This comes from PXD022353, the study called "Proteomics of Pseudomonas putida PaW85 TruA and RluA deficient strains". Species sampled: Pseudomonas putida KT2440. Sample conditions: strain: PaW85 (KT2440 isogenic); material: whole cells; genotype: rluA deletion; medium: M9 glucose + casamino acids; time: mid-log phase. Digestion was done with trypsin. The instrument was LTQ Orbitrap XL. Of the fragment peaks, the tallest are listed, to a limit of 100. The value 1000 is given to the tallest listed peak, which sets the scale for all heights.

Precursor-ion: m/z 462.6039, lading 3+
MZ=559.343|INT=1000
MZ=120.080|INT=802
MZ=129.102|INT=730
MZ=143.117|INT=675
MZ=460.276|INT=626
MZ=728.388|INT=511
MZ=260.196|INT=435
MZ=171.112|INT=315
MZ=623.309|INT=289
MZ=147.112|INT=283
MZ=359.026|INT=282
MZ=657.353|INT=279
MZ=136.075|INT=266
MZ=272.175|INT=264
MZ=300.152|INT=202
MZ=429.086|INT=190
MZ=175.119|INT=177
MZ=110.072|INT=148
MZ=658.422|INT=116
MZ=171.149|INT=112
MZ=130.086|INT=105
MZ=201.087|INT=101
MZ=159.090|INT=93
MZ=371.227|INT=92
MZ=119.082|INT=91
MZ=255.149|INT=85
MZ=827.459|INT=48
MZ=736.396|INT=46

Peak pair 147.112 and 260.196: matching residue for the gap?
Difference 113.084, in line with leucine or isoleucine (L/I) (residue mass 113.084).

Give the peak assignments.
y(1) +K at 147.112 | y(2) +L at 260.196 | y(4) +AE at 460.276 | y(5) +V at 559.343 | b(2) +GI at 171.112 | b(7) at 657.353 | b(8) +A at 728.388 | b(9) +V at 827.459 | y(1)-18 at 129.102 | y(1)-17 at 130.086 | y(3)-18 at 371.227 | a(2) at 143.117 | int AE at 201.087 | int VAE at 300.152

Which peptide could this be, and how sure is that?
GIDKATAAVVAELK
Probability correct: 99%
Alternatives: none found

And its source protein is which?
Chaperonin GroEL (groEL, Q88N55), residues 119 to 132.

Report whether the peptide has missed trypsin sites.
It contains 1, located after K4.

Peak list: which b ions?
b2, b7, b8 and b9.

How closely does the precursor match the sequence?
Referenced to the computed m/z of 462.6048, the error is -2.0 ppm.